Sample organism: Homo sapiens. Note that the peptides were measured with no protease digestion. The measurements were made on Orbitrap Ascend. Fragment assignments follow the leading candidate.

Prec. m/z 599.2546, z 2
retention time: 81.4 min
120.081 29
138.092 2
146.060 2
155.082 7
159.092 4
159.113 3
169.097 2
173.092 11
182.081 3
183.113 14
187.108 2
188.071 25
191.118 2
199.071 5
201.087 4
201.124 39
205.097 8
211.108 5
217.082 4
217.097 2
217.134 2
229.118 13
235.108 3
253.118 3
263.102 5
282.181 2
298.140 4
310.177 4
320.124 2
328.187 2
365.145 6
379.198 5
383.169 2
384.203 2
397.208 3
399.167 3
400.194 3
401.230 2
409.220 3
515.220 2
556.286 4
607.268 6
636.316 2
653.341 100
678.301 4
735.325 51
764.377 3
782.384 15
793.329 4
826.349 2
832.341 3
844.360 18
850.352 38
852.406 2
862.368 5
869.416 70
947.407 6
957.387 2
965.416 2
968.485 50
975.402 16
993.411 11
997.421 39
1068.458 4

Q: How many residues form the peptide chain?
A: Its length is 10 residues.

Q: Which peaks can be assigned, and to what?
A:
  205.097 y1 +W
  607.268 y4 +RDM
  678.301 y5 +A
  735.325 y6 +G
  850.352 y7 +D
  997.421 y8 +F
  1068.458 y9 +A
  201.087 b2 +EA
  862.368 b8
  993.411 b9 +M
  832.341 y7-H2O
  844.360 b8-H2O
  975.402 b9-H2O
  173.092 a2
  965.416 a9
  320.124 internal FDG
  400.194 internal DGAR
  120.081 imm(F)
  159.092 imm(W)

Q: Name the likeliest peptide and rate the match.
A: EAFDGARDMW (confidence 99%)
Further peaks fit a co-eluting peptide: EVVSEPFRSF/2 at m/z 598.80, with b2 229.118, y2 253.118, b3 328.187, y3 409.220, y4 556.286, y5 653.341, y6 782.384, y7 869.416, y8 968.485